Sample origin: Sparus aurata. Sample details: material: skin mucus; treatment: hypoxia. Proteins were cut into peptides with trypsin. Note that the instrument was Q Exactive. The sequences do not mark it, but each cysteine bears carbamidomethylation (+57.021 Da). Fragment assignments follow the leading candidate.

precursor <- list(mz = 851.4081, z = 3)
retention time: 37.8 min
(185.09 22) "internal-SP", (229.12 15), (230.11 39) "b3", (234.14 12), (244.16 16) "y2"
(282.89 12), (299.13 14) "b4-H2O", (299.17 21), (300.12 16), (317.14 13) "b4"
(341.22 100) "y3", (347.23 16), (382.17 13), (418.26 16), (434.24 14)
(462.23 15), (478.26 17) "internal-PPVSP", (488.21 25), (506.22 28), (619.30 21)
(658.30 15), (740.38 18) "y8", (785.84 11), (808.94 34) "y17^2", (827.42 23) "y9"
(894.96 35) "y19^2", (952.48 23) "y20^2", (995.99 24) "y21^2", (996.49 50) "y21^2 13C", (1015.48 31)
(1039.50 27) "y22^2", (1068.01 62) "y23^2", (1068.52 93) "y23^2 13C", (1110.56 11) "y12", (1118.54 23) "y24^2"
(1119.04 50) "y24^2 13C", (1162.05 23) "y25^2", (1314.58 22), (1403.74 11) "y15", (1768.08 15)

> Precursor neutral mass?
First m/z − 1.00728, then × 3: 2551.202 Da.

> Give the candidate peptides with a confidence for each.
#1 SAASTGSSDGDGRPPVSPVSPSGSAPPK (near certain)

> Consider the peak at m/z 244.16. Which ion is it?
mz=244.16; ion=y2; description=the last 2 residues (PK), charge 1+

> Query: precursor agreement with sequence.
Taking 851.4123 as the calculated m/z, the error equals -4.9 ppm.